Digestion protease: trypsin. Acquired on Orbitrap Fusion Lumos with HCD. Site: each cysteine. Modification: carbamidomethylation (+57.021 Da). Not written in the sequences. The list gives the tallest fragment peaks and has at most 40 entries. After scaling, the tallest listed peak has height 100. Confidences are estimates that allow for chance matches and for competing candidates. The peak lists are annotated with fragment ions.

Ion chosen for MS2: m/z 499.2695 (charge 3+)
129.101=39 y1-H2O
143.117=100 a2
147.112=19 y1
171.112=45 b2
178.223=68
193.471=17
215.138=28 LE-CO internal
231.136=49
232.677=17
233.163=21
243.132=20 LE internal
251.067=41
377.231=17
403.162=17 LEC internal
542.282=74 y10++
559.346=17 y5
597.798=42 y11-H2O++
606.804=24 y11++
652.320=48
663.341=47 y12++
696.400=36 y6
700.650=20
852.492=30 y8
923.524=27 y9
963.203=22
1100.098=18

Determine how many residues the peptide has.
Residues: 14.

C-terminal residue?
K (lysine).

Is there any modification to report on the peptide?
No, there is none to report.

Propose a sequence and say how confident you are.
{"AVLECAGVHDILAK": 0.99}

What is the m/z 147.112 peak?
m/z: 147.112 | Ion: y1 | Description: the last residue (K), charge 1+

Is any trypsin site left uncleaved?
It has none.

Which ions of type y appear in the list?
y1, y5, y6, y8, y9, y10, y11 and y12.